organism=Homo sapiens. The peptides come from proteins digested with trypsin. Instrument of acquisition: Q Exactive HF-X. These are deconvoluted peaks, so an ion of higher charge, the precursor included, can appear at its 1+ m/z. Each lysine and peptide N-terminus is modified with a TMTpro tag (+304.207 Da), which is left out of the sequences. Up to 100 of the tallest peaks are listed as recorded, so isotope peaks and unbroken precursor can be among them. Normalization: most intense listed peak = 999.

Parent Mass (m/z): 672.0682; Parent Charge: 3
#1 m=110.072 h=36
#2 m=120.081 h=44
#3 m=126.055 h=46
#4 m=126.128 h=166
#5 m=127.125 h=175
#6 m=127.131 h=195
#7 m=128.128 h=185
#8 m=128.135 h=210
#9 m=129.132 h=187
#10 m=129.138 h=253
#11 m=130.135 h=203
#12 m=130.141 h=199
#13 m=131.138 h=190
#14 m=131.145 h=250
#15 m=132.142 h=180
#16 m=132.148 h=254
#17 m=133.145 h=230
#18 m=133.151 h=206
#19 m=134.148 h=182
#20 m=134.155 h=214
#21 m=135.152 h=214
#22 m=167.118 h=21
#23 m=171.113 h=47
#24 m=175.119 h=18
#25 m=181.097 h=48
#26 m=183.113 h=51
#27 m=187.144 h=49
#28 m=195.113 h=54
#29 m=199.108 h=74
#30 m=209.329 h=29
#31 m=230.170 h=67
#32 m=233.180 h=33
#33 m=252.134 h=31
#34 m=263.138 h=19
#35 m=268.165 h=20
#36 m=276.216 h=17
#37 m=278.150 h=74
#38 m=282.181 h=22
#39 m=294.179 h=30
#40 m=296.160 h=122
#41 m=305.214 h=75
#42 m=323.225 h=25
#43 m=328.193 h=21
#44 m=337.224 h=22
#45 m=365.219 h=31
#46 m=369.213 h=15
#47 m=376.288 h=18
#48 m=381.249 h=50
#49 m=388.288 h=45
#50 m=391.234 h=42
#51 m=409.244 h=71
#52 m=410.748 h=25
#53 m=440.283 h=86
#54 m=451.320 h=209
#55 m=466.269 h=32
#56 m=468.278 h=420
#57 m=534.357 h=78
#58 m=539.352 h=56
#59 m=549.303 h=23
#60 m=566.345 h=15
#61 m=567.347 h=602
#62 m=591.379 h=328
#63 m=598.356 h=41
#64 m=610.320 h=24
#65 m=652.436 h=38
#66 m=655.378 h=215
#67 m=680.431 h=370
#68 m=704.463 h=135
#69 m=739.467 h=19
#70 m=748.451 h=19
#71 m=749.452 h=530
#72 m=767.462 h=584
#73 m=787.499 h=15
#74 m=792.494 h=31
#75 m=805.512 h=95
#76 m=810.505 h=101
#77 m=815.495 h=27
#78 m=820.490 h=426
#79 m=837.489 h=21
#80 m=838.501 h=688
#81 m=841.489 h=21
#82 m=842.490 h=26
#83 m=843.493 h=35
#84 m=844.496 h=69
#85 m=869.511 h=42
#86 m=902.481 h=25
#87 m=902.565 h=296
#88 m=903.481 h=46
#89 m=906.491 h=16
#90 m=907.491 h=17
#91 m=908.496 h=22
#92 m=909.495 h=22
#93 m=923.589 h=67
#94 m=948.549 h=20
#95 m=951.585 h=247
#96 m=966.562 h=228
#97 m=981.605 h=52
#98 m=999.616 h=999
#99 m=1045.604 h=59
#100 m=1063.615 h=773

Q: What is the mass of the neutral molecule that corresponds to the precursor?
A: It comes to 2013.183 Da, via (m/z − 1.00728) × 3.

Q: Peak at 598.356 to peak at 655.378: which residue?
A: With a residue mass of 57.021, glycine (G) matches the gap of 57.022.

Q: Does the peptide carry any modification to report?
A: Yes. Present: oxidation on M12.

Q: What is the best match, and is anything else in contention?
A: YVISAIPPTLGM(+15.99)K (confidence 0.99)

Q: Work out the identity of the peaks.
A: 451.32: y1 +K, 598.36: y2 +M(+15.99), 655.38: y3 +G, 328.19: y3 2+, 869.51: y5 +TL, 966.56: y6 +P, 1063.62: y7 +P, 468.28: b1 +Y, 567.35: b2 +V, 680.43: b3 +I, 767.46: b4 +S, 838.50: b5 +A, 951.59: b6 +I, 534.36: y2-CH4SO, 591.38: y3-CH4SO, 704.46: y4-CH4SO, 805.51: y5-CH4SO, 902.57: y6-CH4SO, 948.55: y6-H2O, 999.62: y7-CH4SO, 1045.60: y7-H2O, 749.45: b4-H2O, 820.49: b5-H2O, 440.28: a1, 539.35: a2, 652.44: a3, 739.47: a4, 810.51: a5, 923.59: a6, 167.12: internal-PP-CO, 171.11: internal-LG, 181.10: internal-PT-H2O, 195.11: internal-PP, 199.11: internal-PT, 278.15: internal-PPT-H2O, 282.18: internal-AIP, 296.16: internal-PPT, 369.21: internal-SAIP, 409.24: internal-IPPT, 466.27: internal-PPTLG, 305.21: cleaved tag, 126.13: tag reporter, 127.13: tag reporter, 127.13: tag reporter, 128.13: tag reporter, 128.14: tag reporter, 129.13: tag reporter, 129.14: tag reporter, 130.14: tag reporter, 130.14: tag reporter, 131.14: tag reporter, 131.15: tag reporter, 132.14: tag reporter, 132.15: tag reporter, 133.15: tag reporter, 133.15: tag reporter, 134.15: tag reporter, 134.16: tag reporter, 135.15: tag reporter